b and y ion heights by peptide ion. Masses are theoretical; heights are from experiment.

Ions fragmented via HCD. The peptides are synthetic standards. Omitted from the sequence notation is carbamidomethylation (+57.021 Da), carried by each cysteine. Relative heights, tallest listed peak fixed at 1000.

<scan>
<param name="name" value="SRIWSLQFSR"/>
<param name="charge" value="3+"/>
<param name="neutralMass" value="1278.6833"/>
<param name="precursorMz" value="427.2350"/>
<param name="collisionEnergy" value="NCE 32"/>
<productMz>175.119 205.113 244.140 262.151 272.156 315.672 357.224 409.219 537.278 543.304 630.336 650.362 737.394 743.420 871.478</productMz>
<rel>300 20 150 260 20 30 130 940 1000 150 900 150 80 250 50</rel>
<assignment>"y1" "y3++" "b2" "y2" "b4++" "b5++" "b3" "y3" "y4" "b4" "b5" "y5" "y6" "b6" "b7"</assignment>
</scan>

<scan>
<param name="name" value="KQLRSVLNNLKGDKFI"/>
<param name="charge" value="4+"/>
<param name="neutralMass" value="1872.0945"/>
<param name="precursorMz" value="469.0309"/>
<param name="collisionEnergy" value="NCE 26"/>
<productMz>132.102 279.170 470.290 527.312 532.318 539.654 579.314 581.335 582.340 583.854 707.409 733.926</productMz>
<rel>400 200 100 600 500 300 200 400 1000 100 200 100</rel>
<assignment>"y1" "y2" "b8++" "b9++" "b14+++" "y14+++" "y5" "y10++" "y15+++" "b10++" "y6" "b13++"</assignment>
</scan>

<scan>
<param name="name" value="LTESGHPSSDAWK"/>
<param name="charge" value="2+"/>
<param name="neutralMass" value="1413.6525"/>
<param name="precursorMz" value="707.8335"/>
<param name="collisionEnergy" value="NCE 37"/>
<productMz>147.113 215.139 333.192 404.229 536.246 606.288 625.294 693.320 790.373 984.453 1011.438 1071.485 1082.475 1200.528</productMz>
<rel>400 60 260 210 40 60 300 120 1000 60 180 140 210 40</rel>
<assignment>"y1" "b2" "y2" "y3" "y10++" "y5" "b6" "y6" "y7" "y9" "b10" "y10" "b11" "y11"</assignment>
</scan>

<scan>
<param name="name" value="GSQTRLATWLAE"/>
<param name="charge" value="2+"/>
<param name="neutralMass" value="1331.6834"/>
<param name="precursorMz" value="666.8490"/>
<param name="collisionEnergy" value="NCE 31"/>
<productMz>148.060 219.098 332.182 374.167 408.222 501.262 518.261 530.268 557.804 593.322 643.352 714.389 815.437 1001.516 1060.579 1114.600 1185.637</productMz>
<rel>580 1000 140 20 20 190 40 130 100 50 100 350 470 900 30 660 110</rel>
<assignment>"y1" "y2" "y3" "b4" "b8++" "b9++" "y4" "b5" "b10++" "b11++" "b6" "b7" "b8" "b9" "y9" "b10" "b11"</assignment>
</scan>

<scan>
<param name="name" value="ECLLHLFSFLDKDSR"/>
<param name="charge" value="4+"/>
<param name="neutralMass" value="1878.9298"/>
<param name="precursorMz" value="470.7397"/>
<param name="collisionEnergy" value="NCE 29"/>
<productMz>175.119 253.140 262.151 290.081 310.654 367.196 377.178 440.730 455.570 484.246 493.265 505.273 530.959 557.780 584.303 614.322 620.300 682.852 733.384 739.394 853.416 880.452 967.484 1114.553</productMz>
<rel>20 70 560 40 70 70 150 70 1000 220 770 120 630 320 150 520 300 280 110 60 50 40 90 50</rel>
<assignment>"y1" "y4++" "y2" "b2" "y5++" "y6++" "y3" "y7++" "y11+++" "y8++" "y12+++" "y4" "y13+++" "y9++" "y14+++" "y10++" "y5" "y11++" "y6" "y12++" "b14++" "y7" "y8" "y9"</assignment>
</scan>

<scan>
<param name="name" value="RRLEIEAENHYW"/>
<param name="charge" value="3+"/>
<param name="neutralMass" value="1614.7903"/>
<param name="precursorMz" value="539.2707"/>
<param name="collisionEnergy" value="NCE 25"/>
<productMz>205.097 368.160 556.296 624.826 706.357</productMz>
<rel>67 267 400 1000 67</rel>
<assignment>"y1" "y2" "b9++" "b10++" "b11++"</assignment>
</scan>

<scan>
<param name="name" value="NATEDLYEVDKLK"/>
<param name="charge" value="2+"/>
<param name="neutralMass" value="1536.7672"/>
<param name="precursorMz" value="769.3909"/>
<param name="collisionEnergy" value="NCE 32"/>
<productMz>147.113 186.087 260.197 287.135 388.292 416.178 447.750 503.319 531.205 561.806 602.387 644.289 676.851 712.369 731.430 807.352 894.493 936.395 1007.577 1035.463 1122.604 1251.647 1352.694 1391.669 1423.731</productMz>
<rel>250 910 280 290 490 60 20 440 200 80 390 90 390 160 610 30 1000 30 430 10 670 580 560 30 20</rel>
<assignment>"y1" "b2" "y2" "b3" "y3" "b4" "y7++" "y4" "b5" "y9++" "y5" "b6" "y11++" "y12++" "y6" "b7" "y7" "b8" "y8" "b9" "y9" "y10" "y11" "b12" "y12"</assignment>
</scan>

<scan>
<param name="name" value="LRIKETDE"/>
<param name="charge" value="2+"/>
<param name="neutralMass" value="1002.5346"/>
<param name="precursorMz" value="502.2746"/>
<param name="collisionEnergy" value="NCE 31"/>
<productMz>148.060 263.087 270.192 320.711 364.135 371.235 428.748 511.371 640.414 741.462 856.489</productMz>
<rel>310 480 230 130 100 230 1000 380 410 250 250</rel>
<assignment>"y1" "y2" "b2" "b5++" "y3" "b6++" "b7++" "b4" "b5" "b6" "b7"</assignment>
</scan>

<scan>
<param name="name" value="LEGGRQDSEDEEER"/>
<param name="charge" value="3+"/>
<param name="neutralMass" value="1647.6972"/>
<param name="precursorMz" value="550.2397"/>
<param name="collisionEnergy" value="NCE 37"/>
<productMz>175.119 243.134 304.162 433.204 544.236 562.247 675.282 677.274 703.793 756.363 768.314 806.316 893.348 1008.375 1136.434</productMz>
<rel>140 100 170 70 30 160 30 120 1000 10 560 40 120 40 30</rel>
<assignment>"y1" "b2" "y2" "y3" "b10++" "y4" "y11++" "y5" "y12++" "b7" "y13++" "y6" "y7" "y8" "y9"</assignment>
</scan>

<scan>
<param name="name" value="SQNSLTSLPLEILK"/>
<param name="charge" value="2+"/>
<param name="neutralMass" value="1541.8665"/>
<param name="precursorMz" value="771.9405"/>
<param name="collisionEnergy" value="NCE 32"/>
<productMz>147.113 216.098 260.197 330.141 373.281 417.173 502.324 530.257 712.460 825.544 912.576 1013.624 1126.708 1213.740 1327.783</productMz>
<rel>410 640 290 90 140 140 110 50 1000 280 420 660 220 200 240</rel>
<assignment>"y1" "b2" "y2" "b3" "y3" "b4" "y4" "b5" "y6" "y7" "y8" "y9" "y10" "y11" "y12"</assignment>
</scan>

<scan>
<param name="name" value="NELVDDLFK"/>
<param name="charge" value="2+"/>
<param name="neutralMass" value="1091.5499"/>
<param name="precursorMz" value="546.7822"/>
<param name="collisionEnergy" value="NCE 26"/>
<productMz>147.113 244.093 294.181 357.177 368.697 407.265 425.239 456.245 522.292 637.319 736.388 849.472 978.514</productMz>
<rel>70 870 110 400 30 80 30 40 100 490 940 1000 40</rel>
<assignment>"y1" "b2" "y2" "b3" "y6++" "y3" "y7++" "b4" "y4" "y5" "y6" "y7" "y8"</assignment>
</scan>